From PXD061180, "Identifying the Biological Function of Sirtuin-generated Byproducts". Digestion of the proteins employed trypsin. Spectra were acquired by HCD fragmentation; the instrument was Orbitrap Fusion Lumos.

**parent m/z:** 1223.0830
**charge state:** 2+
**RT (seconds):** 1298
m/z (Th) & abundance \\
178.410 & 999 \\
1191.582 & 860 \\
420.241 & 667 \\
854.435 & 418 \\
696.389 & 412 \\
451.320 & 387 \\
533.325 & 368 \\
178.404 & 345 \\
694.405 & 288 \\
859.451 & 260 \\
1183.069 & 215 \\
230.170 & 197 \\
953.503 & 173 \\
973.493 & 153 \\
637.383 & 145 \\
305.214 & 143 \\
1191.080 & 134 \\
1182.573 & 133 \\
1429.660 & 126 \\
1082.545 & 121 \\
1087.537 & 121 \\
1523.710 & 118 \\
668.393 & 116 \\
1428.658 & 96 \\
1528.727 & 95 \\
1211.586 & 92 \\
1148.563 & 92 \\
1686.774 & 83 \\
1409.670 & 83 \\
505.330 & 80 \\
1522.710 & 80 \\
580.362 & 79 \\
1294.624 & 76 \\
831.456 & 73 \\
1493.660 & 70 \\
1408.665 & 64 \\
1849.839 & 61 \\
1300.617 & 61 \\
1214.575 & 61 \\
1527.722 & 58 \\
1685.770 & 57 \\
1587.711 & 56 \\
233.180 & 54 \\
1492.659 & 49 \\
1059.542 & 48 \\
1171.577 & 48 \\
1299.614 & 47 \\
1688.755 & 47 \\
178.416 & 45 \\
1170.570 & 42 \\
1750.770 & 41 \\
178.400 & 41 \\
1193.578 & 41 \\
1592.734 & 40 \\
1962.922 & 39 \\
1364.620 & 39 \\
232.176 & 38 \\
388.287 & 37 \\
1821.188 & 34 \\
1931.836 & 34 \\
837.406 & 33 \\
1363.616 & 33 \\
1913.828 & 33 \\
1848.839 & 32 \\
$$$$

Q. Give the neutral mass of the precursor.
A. From (m/z − 1.00728) × 2 we get 2444.151 Da.

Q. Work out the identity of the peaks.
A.
420.241 b1
854.435 y5
696.389 b3
451.320 y1
533.325 b2
694.405 y4
859.451 b4
953.503 y6
973.493 b5
637.383 y3
305.214 tag ion
1191.080 p-CH4SO 2+
1429.660 b9-CH4SO M+1
1082.545 y7
1087.537 b6
1523.710 y11-CH4SO M+1
668.393 a3
1428.658 b9-CH4SO
1528.727 b10-CH4SO M+1
1211.586 y8
1686.774 y12-CH4SO M+1
1409.670 y10-CH4SO M+1
505.330 a2
1522.710 y11-CH4SO
580.362 y2
1294.624 y9-CH4SO
831.456 a4
1493.660 b9 M+1
1408.665 y10-CH4SO
1849.839 y13-CH4SO M+1
1300.617 b8-CH4SO M+1
1214.575 p-NH3 2+
1527.722 b10-CH4SO
1685.770 y12-CH4SO
1492.659 b9
1059.542 a6
1171.577 b7-CH4SO M+1
1299.614 b8-CH4SO
1170.570 b7-CH4SO
1193.578 y8-H2O
1364.620 b8 M+1
837.406 y5-NH3
1363.616 b8
1848.839 y13-CH4SO

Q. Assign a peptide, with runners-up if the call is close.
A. [+304.2071]-DIYYNNM[+15.9949]EEVC[+57.0215]GGEK[+304.2071] 99%

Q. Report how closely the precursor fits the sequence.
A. Theoretical m/z = 1223.0815, thus error = +1.2 ppm.

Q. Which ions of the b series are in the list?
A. b1, b2, b3, b4, b5, b6, b8 and b9.

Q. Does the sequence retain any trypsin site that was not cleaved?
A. No site was missed.